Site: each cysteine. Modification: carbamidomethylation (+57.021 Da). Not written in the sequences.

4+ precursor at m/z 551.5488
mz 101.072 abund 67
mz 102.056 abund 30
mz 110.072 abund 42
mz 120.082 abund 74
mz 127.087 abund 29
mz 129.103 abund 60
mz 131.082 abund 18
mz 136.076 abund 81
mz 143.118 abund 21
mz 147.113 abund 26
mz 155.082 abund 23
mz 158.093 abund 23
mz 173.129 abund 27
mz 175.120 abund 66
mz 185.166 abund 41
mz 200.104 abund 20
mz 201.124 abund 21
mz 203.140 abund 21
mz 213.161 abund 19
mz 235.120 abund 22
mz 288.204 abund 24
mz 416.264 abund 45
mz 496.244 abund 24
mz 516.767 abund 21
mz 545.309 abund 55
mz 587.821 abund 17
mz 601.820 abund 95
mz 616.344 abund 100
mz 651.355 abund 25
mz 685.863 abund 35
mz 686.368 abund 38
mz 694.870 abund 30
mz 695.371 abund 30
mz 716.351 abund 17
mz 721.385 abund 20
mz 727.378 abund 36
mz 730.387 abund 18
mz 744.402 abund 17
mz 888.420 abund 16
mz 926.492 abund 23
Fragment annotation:
* 175.120 = y1 +R
* 288.204 = y2 +L
* 416.264 = y3 +Q
* 545.309 = y4 +E
* 616.344 = y5 +A
* 744.402 = y6 +Q
* 601.820 = b11 2+
* 651.355 = b12 2+ +V
* 694.870 = b13 2+ +S
* 730.387 = b14 2+ +A
* 158.093 = y1-NH3
* 727.378 = y6-NH3
* 685.863 = b13-H2O 2+
* 721.385 = b14-H2O 2+
* 143.118 = a2
* 127.087 = int. GP-CO
* 155.082 = int. GP
* 200.104 = int. AQ
* 235.120 = int. PH
* 101.072 = Q immonium
* 102.056 = E immonium
* 110.072 = H immonium
* 686.368 = b13-H2O 2+ iso1
* 695.371 = b13 2+ iso1
Hits: {"LGPHAEELRAQVSAQAEQLR": "90%"}
Modifications: none; Chemical formula: C93H155N31O31; Calculated monoisotopic mass: 2202.1505 Da; Error: +7.1 ppm; Bonds covered: 9 of 19; From protein: Apolipoprotein A-IV (APOA4, F6RZ27); Position in protein: 138-157; Organism: Equus caballus; Neutral mass: 2202.166 Da; Order taken from the database: L1-Q11

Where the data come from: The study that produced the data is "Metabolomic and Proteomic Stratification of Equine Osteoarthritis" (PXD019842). The sample originates from Equus caballus. Sample details: material: synovial fluid; extract: ProteoMiner depleted. For digestion, trypsin was used. MS instrument: Q Exactive.